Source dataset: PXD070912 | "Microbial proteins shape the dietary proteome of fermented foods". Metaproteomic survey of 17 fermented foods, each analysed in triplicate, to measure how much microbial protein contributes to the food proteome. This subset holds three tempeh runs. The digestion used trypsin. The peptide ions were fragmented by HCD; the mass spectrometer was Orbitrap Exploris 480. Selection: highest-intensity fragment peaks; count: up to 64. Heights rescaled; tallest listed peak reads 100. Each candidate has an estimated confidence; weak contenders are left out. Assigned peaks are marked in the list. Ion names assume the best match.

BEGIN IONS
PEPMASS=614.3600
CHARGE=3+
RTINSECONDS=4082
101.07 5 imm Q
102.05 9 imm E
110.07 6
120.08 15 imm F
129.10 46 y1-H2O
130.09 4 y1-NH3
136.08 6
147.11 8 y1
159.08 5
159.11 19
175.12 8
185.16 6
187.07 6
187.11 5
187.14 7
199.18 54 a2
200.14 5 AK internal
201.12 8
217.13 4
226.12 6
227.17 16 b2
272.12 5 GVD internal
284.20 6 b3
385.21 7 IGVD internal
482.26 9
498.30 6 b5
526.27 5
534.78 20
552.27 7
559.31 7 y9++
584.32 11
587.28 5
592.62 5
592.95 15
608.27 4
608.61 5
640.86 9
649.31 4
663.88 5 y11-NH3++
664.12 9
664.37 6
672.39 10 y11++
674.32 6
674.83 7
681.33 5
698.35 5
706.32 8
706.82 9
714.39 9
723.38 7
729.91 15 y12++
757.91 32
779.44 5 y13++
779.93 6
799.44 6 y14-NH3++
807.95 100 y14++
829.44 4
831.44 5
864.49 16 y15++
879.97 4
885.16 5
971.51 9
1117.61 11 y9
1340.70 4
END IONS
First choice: IIGVDLLPNRFEQAKK (probable, 90%)
Elemental formula: C84H141N23O23; Mass error: +0.6 ppm; Neutral mass: 1840.058 Da